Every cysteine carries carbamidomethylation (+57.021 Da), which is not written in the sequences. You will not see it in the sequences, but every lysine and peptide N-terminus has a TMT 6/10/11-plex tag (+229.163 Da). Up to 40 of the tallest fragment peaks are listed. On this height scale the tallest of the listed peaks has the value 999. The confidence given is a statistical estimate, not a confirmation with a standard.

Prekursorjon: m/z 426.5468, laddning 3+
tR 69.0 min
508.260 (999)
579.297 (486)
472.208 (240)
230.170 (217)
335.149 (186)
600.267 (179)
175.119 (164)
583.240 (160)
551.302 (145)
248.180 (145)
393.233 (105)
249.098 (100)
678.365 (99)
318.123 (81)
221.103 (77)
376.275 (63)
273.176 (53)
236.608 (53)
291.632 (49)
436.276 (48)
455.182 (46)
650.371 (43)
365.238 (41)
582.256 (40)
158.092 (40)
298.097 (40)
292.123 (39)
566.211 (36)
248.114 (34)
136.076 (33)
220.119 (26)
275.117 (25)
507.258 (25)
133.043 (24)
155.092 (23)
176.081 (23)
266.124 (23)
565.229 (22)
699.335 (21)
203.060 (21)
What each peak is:
- 175.119: y1
- 335.149: y2
- 472.208: y3
- 236.608: y3^2
- 600.267: y4
- 699.335: y5
- 393.233: b1
- 508.260: b2
- 579.297: b3
- 678.365: b4
- 158.092: y1-NH3
- 318.123: y2-NH3
- 455.182: y3-NH3
- 582.256: y4-H2O
- 583.240: y4-NH3
- 292.123: y4-NH3^2
- 365.238: a1
- 551.302: a3
- 650.371: a4
- 266.124: internal QH
- 298.097: internal HC
- 133.043: imm. C(cam)
- 136.076: imm. Y
- 230.170: whole tag
Proposed peptide: YDAVQHCR, confident
Theoretical neutral mass: 1276.6185 Da
Cleavages seen: 7 of 7
Observed mass: 1276.619 Da
Stretches of unproven order: none

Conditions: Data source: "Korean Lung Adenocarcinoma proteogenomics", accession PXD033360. The sample is from Homo sapiens. Recorded for this sample: material: lung tissue; clinical group: never-smoker lung adenocarcinoma without EGFR or ALK alteration; extract: tryptic peptides, high-pH reversed-phase fraction, global proteome; fraction: 3. Digestion enzyme: trypsin. The mass spectrometer used was Q Exactive, with HCD as the fragmentation method.